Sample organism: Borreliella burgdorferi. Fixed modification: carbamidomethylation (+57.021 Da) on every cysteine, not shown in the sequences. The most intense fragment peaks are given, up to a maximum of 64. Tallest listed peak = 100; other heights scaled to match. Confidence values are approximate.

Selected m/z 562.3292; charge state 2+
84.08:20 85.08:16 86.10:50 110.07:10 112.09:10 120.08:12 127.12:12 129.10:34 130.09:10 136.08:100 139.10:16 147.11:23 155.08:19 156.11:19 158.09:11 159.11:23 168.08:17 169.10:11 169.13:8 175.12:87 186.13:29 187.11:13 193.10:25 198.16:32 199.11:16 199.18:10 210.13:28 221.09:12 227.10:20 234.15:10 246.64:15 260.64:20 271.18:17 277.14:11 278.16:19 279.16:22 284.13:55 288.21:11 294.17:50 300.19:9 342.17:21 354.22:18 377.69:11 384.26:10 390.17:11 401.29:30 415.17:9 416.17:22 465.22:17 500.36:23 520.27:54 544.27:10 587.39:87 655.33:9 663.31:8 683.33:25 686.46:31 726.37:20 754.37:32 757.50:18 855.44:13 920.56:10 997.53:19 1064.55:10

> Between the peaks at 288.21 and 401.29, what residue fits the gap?
The residue mass of leucine or isoleucine (L/I) is 113.08, which matches the gap of 113.08.

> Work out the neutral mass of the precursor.
1122.644 Da, from (m/z − 1.00728) × 2.

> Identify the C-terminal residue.
R, that is, arginine.

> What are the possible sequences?
[Acetyl]-IFSFVSLIR
How sure: 0.98

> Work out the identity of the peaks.
86.10 = immonium L/I, 112.09 = immonium R-NH3, 120.08 = immonium F, 158.09 = y1-NH3, 175.12 = y1, 271.18 = y2-NH3, 288.21 = y2, 300.19 = internal-VSL, 384.26 = y3-NH3, 401.29 = y3, 587.39 = y5

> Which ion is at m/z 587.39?
m/z 587.39 is y5: the last 5 residues (VSLIR), charge 1+.

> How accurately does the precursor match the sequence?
+0.1 ppm, based on a calculated m/z of 562.3291.

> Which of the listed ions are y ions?
y1, y2, y3 and y5.